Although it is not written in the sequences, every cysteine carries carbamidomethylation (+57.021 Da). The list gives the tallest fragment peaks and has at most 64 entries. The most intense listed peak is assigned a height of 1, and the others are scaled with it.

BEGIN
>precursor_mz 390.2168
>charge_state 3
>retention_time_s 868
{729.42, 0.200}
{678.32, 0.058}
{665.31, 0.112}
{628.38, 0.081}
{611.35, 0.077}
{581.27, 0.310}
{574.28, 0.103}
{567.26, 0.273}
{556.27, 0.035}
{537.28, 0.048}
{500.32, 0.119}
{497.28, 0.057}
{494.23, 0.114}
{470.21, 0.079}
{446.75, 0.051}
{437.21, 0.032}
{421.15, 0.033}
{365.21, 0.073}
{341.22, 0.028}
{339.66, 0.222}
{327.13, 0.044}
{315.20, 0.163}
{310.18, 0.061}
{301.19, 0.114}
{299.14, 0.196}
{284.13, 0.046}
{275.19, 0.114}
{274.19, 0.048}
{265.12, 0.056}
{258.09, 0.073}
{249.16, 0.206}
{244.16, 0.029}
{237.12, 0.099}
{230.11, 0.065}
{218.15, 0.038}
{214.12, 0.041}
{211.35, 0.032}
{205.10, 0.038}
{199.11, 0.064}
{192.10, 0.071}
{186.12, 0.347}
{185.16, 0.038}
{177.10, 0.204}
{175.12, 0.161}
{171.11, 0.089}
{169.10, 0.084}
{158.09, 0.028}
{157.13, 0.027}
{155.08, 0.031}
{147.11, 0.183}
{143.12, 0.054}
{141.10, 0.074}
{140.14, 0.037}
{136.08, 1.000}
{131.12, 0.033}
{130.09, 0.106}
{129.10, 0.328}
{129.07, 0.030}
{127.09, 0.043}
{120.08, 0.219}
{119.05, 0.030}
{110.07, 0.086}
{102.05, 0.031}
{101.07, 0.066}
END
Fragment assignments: 147.11 y1; 218.15 y2; 315.20 y3; 500.32 y5; 628.38 y6; 729.42 y7; 365.21 y7++; 446.75 y8++; 129.10 y1-H2O; 130.09 y1-NH3; 611.35 y6-NH3; 249.16 a2; 101.07 imm(Q); 136.08 imm(Y)
Matches:
* LYYTQGKPAK (confidence 0.99)
Modified residues: none
Formula: C55H85N13O15
Monoisotopic mass: 1167.6288 Da
Matched intensity: 38%
Bonds covered: 7 of 9
Residues whose order the peaks leave open: L1-Y2, G6-K7

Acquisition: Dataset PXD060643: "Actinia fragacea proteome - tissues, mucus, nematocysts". Sample species: Actinia fragacea. Sample details: material: nematocysts; extract: SDT buffer protein extract, trypsin digest. Digestion protease: trypsin. Acquisition was done on Q Exactive HF.